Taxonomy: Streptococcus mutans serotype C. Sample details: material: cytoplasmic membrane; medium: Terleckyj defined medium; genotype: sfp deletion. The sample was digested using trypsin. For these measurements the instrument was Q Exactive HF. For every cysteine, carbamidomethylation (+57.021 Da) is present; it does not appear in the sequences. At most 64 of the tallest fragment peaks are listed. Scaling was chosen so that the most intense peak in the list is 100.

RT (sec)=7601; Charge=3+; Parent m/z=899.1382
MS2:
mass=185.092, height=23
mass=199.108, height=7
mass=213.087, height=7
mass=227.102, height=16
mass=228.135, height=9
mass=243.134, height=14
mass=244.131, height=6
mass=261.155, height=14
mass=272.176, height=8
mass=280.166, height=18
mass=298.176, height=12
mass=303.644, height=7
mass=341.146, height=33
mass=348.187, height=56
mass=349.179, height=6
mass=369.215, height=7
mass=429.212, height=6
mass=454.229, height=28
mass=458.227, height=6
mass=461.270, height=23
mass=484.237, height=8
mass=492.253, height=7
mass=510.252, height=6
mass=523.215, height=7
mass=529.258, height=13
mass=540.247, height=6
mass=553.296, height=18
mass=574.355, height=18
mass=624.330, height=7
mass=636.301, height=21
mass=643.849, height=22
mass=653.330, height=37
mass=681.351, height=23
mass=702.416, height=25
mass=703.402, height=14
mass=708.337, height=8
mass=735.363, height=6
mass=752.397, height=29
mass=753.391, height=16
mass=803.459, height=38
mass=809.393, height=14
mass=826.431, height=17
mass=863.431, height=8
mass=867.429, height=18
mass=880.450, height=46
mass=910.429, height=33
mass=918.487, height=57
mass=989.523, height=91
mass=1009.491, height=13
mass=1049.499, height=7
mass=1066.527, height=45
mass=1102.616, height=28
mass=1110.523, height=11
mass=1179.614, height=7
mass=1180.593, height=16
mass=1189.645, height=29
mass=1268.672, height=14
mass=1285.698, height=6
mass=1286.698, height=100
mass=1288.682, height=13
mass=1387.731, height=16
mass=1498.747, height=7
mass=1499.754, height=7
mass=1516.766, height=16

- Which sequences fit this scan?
  AGAPENIVQWIETPSIAN(+0.98)TGALISNK, secure, 99%

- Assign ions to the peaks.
  261.155 is y2 +NK; 348.187 is y3 +S; 461.270 is y4 +I; 574.355 is y5 +L; 702.416 is y7 +GA; 803.459 is y8 +T; 918.487 is y9 +N(+0.98); 989.523 is y10 +A; 1102.616 is y11 +I; 1189.645 is y12 +S; 1286.698 is y13 +P; 643.849 is y13²⁺; 1387.731 is y14 +T; 1516.766 is y15 +E; 653.330 is b7; 752.397 is b8 +V; 880.450 is b9 +Q; 1066.527 is b10 +W; 1179.614 is b11 +I; 244.131 is y2-NH3; 1268.672 is y13-H2O; 1499.754 is y15-NH3; 523.215 is b6-NH3; 636.301 is b7-NH3; 735.363 is b8-NH3; 863.431 is b9-NH3; 1049.499 is b10-NH3; 185.092 is PS internal; 199.108 is TP internal; 227.102 is PE internal; 228.135 is NI internal; 243.134 is IE internal; 280.166 is PSI-H2O internal; 298.176 is PSI internal; 341.146 is PEN internal; 369.215 is PSIA internal; 429.212 is WIE internal; 454.229 is PENI internal; 484.237 is PSIAN(+0.98) internal; 553.296 is PENIV internal; 681.351 is PENIVQ internal

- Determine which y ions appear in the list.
  y2, y3, y4, y5, y7, y8, y9, y10, y11, y12, y13, y14 and y15.

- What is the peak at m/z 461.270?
  The identity of the m/z 461.270 peak is y4: the last 4 residues (ISNK), charge 1+.

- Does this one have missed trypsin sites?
  There are none.

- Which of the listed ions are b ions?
  b7, b8, b9, b10 and b11.